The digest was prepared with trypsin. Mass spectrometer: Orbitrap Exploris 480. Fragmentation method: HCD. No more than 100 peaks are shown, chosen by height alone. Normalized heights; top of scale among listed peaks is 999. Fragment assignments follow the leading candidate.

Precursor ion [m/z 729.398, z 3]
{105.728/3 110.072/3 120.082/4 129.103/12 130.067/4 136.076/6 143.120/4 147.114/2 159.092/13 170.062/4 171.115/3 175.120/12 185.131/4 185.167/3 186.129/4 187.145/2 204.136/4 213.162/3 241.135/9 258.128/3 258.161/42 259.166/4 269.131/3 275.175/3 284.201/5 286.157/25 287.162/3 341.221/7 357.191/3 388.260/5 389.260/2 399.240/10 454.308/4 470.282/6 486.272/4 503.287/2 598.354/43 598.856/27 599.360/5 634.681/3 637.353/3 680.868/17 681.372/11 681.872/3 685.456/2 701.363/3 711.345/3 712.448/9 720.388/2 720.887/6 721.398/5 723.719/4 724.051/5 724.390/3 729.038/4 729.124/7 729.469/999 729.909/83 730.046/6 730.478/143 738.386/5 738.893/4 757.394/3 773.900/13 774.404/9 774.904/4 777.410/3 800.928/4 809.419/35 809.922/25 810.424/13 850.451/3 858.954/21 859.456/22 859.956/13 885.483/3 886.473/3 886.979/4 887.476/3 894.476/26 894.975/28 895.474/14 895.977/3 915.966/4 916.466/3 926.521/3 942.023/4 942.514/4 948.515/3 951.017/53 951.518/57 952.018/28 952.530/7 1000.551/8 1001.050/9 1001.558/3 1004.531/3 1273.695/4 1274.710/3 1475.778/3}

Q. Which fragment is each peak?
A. y1 +K (147.114), y2 +G (204.136), y3 +A (275.175), y4 +L (388.260), y5 +D (503.287), y8 +RPE (885.483), y11 +PYK (1273.695), y11^2 (637.353), y12^2 +S (680.868), y13^2 +D (738.386), y14^2 +A (773.900), y15^2 +A (809.419), y16^2 +V (858.954), y17^2 +A (894.476), y18^2 +L (951.017), y19^2 +V (1000.551), b2 +WV (286.157), b3 +L (399.240), b4 +A (470.282), y1-H2O (129.103), y16-NH3^2 (850.451), y18-H2O^2 (942.023), b13-H2O^2 (720.388), b13-NH3^2 (720.887), a2 (258.161), precursor-NH3^3 (723.719), int. AV-CO (143.120), int. AV (171.115), int. LA (185.131), int. VL-CO (185.167), int. VL (213.162), int. VLA (284.201), imm. Y (136.076), imm. W (159.092), a2 isotope (259.166), b2 isotope (287.162), y4 isotope (389.260), y12^2 isotope (681.372), y12^2 2nd isotope (681.872), precursor-NH3^3 isotope (724.051), precursor-NH3^3 2nd isotope (724.390), y13^2 isotope (738.893), y14^2 isotope (774.404), y14^2 2nd isotope (774.904), y15^2 isotope (809.922), y15^2 2nd isotope (810.424), y16^2 isotope (859.456), y16^2 2nd isotope (859.956), y17^2 isotope (894.975), y17^2 2nd isotope (895.474), y17^2 3rd isotope (895.977), y18^2 isotope (951.518), y18^2 2nd isotope (952.018), y19^2 isotope (1001.050), y19^2 2nd isotope (1001.558)

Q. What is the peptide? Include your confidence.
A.
#1 WVLAVAADSPYKRPEDLAGK	confident

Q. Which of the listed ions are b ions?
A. b2, b3 and b4.

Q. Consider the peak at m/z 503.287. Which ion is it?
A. Ion y5 is the peak at m/z 503.287: the last 5 residues (DLAGK), charge 1+.

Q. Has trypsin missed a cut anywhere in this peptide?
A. 1 missed, following K12.

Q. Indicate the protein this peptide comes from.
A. ATP phosphoribosyltransferase (hisG, A0A4P6HH31, Solidesulfovibrio carbinolicus), residues 101 to 120.